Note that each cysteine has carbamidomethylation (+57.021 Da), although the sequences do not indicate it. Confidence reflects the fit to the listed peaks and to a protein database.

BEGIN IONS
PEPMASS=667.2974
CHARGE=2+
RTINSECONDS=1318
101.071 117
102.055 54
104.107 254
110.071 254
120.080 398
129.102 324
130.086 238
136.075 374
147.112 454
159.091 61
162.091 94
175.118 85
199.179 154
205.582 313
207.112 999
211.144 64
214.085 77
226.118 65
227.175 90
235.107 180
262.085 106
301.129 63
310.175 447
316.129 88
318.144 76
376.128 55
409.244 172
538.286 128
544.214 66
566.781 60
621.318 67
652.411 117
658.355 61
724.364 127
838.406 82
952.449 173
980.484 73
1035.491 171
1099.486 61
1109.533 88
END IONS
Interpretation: SFM(ox)NNWEVYK - 0.99
Mods: oxidation on M3; Calculated mass: 1332.5809 Da; Intensity explained: 71%; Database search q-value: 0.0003; Taxon: Mus musculus; Order taken from the database: S1-F2
Ion assignments: 207.112 -> a2, 147.112 -> y1, 310.175 -> y2, 120.080 -> imm. F, 136.075 -> imm. Y, 129.102 -> y1-18, 130.086 -> y1-17, 235.107 -> b2, 952.449 -> y7, 409.244 -> y3, 1035.491 -> y8-64, 538.286 -> y4, 724.364 -> y5, 262.085 -> internal M(ox)N, 316.129 -> internal WE, 838.406 -> y6, 318.144 -> b3-64, 544.214 -> internal NNWE, 301.129 -> internal NW, 159.091 -> imm. W, 1099.486 -> y8, 376.128 -> internal M(ox)NN, 102.055 -> imm. E

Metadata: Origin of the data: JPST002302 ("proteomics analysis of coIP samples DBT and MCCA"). Sample organism: Mus musculus. Recorded for this sample: treatment: anti-MCCA antibody pull-down. Enzymatic digestion was performed using trypsin. Spectra were acquired by HCD fragmentation; the instrument was Q Exactive.